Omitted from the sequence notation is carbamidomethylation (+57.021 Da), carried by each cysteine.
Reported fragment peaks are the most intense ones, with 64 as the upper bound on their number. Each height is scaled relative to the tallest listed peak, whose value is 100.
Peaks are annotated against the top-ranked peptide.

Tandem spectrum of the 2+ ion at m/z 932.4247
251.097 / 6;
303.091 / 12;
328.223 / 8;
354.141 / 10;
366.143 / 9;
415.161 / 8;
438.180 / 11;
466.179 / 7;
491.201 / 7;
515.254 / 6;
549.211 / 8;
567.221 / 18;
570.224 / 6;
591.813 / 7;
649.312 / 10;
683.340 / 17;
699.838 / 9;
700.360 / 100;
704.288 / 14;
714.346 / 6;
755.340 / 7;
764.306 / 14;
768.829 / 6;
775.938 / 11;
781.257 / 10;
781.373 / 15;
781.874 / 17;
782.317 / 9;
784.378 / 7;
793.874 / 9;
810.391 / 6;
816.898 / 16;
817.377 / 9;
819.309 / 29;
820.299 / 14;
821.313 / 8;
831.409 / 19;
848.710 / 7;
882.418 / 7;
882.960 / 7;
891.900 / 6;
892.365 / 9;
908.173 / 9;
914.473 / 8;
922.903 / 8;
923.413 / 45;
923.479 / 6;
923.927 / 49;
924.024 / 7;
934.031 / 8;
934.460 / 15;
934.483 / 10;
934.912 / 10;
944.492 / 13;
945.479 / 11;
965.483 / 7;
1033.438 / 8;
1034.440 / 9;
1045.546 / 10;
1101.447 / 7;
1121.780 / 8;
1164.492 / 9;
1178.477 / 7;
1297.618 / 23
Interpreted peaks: {"y6": 700.360, "y7 +M": 831.409, "y8 +L": 944.492, "y9 +T": 1045.546, "y11 +N[+0.9840]H": 1297.618, "y11(2+)": 649.312, "y12(2+) +T": 699.838, "y13(2+) +Y": 781.373, "y14(2+) +A": 816.898, "b4": 466.179, "b5 +T": 567.221, "b7 +N[+0.9840]H": 819.309, "b9 +TL": 1033.438, "b10 +M": 1164.492, "y6-NH3": 683.340, "b5-H2O": 549.211, "a4": 438.180, "p-H2O(2+)": 923.413, "p-NH3(2+)": 923.927, "int(TN[+0.9840]H)": 354.141, "y13(2+) iso1": 781.874, "b9 iso1": 1034.440}
Assignment: ACAYTN[+0.9840]HTLMPEAVER
Reliability: confident, 98%
Modified residues: deamidation on N6; Theoretical neutral mass: 1862.8291 Da; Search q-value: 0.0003; Neutral mass: 1862.835 Da

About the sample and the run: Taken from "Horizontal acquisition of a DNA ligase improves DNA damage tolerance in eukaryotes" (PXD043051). This sample is of Adineta vaga origin. Enzyme: trypsin. MS used: timsTOF Pro.